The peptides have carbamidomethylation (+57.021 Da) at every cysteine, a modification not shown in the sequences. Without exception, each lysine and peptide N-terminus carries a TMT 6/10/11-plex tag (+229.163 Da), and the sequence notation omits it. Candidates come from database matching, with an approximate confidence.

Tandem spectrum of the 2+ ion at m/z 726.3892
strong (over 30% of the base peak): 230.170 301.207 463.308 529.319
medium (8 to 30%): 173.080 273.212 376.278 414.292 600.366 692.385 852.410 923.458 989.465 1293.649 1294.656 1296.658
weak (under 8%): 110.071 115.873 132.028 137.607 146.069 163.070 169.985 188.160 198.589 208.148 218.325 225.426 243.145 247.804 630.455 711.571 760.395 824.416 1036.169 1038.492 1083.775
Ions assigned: 230.170: intact tag, 529.319: b3, 463.308: y2, 301.207: b1, 376.278: y1, 852.410: b5, 923.458: y5, 600.366: y3, 273.212: a1, 692.385: b4, 989.465: b6, 414.292: b2, 760.395: y4, 824.416: a5, 1038.492: y6, 110.071: imm H
Shortlist: {"ALDYCHSK": "99%"}
Molecular formula: C58[13C]8H104N14[15N]2O18S
Share of listed intensity explained: 73%
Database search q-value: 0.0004
Precursor neutral mass: 1450.764 Da
Residues whose order the peaks leave open: none

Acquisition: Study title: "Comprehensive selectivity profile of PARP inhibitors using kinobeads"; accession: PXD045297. Taxonomy: Homo sapiens. Sample conditions: material: lysate mix of HEK293, K-562, HepG2 cells and placenta; method: kinobeads pull-down, TMT labelled. Protease: trypsin.